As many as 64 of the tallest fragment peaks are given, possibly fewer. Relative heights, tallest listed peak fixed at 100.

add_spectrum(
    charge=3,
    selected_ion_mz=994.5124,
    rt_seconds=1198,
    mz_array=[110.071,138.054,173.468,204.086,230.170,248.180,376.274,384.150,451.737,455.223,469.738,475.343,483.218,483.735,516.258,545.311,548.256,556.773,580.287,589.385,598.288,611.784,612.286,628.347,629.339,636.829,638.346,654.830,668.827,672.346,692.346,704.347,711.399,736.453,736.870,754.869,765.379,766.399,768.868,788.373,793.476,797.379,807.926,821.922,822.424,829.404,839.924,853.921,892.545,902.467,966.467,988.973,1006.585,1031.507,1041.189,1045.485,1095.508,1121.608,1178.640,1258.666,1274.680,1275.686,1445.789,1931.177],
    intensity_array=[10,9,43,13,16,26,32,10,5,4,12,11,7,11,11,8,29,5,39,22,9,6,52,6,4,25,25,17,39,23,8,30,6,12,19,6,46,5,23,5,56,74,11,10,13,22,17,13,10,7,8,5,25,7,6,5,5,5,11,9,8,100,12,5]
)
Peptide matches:
- (+229.16)-SVEM(+15.99)HHEQLAEGLPGDNVGFNVK(+229.16) (99%)
Mods: a TMT 6/10/11-plex tag on the N-terminus, oxidation on M4 and a TMT 6/10/11-plex tag on K23
Molecular formula: C124[13C]8H207N33[15N]2O41S
Cleavages seen: 20 of 22
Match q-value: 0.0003
From protein: Elongation factor 1-alpha (CTHT_0012210, G0S136)
Protein positions: 290-312
Order not fixed by the main ion series: S1-E3
Explained peaks: imm H = 110.071, cleaved tag = 230.170, y1 = 376.274, int(PGDN) = 384.150, y2 = 475.343, int(PGDNV) = 483.218, b6++ = 483.735, b3 = 545.311, b7++ = 548.256, y3 = 589.385, b8++ = 612.286, b4-CH4SO = 628.347, y10-H2O++ = 629.339, y10++ = 638.346, b9++ = 668.827, b4 = 692.346, b10++ = 704.347, y4 = 736.453, b11++ = 768.868, b12-H2O++ = 788.373, y5 = 793.476, b12++ = 797.379, b5 = 829.404, b13++ = 853.921, y6 = 892.545, b6-CH4SO = 902.467, b6 = 966.467, y7 = 1006.585, b7-CH4SO = 1031.507, b17++ = 1045.485, b7 = 1095.508, y8 = 1121.608, y9 = 1178.640, y10-NH3 = 1258.666, y10 = 1275.686, y12 = 1445.789

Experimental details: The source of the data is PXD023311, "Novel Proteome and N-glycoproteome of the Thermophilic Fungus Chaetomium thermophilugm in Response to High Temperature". This one is from Thermochaetoides thermophila. Proteolysis: trypsin. The measurements used Q Exactive Plus as the mass spectrometer and HCD for fragmentation.